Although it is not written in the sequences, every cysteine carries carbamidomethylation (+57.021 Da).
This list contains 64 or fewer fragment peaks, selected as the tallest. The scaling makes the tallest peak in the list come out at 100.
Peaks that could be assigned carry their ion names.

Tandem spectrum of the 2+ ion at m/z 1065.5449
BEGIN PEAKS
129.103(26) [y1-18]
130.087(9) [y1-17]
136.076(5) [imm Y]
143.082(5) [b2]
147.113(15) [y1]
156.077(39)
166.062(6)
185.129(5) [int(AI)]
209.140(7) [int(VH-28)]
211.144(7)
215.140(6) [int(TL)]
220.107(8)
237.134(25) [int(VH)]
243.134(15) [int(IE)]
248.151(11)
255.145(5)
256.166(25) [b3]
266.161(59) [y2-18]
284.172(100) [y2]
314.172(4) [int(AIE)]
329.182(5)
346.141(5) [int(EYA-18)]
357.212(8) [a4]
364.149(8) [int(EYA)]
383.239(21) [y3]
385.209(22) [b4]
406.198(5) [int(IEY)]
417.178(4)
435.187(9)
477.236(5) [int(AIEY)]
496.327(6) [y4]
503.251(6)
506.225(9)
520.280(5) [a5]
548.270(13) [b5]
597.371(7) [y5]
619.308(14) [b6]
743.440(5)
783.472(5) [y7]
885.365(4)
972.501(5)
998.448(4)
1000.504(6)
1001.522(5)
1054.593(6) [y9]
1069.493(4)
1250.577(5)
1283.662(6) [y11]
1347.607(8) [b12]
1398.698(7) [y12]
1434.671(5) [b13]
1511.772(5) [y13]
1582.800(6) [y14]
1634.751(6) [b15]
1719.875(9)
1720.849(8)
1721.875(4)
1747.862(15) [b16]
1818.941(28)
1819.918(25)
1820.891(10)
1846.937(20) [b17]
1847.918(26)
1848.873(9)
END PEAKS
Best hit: AAIEYAIDNDRDSVTLVHK (confidence 99%)
Theoretical neutral mass: 2129.0753 Da
Intensity explained: 66%
Bond coverage: 15 of 18
Protein's organism: Proteus mirabilis

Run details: Organisms in this study: Candida albicans and Proteus mirabilis HI4320. Sample details: strain: HI4320; medium: KBM cell culture medium; treatment: none (unconditioned medium); time: 5 h. Digest: trypsin. Spectrometer: Q Exactive HF.